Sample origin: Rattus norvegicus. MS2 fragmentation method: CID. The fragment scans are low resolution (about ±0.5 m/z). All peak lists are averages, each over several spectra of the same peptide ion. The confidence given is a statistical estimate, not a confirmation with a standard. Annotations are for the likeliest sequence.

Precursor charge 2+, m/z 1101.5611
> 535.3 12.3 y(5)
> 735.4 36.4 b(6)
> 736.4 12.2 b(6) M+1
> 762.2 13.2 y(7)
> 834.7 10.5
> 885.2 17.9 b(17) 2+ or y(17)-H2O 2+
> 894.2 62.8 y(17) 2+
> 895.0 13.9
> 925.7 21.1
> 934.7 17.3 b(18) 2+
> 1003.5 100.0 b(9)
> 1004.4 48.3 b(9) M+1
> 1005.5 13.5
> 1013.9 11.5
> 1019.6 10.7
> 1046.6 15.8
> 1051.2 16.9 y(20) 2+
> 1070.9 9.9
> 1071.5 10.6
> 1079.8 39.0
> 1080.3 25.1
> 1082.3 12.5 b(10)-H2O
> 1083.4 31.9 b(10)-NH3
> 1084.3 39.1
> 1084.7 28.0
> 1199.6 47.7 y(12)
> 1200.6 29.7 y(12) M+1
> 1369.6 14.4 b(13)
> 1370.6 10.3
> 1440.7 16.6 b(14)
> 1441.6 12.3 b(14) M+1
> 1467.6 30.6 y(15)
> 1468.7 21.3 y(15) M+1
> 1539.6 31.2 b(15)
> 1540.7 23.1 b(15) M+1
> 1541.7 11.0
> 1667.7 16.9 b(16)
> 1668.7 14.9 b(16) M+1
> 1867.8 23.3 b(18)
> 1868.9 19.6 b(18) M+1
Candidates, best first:
1. TGQEYRPGNPPTAAVQTVSTK [99%]
PTMs: none
Elemental formula: C94H152N28O33
Intensity explained: 72%
Bond coverage: 9 of 20
Residues the ladder does not order: G2-E4, Y5-R6, P7-N9, P10-A13, T17-V18, S19-K21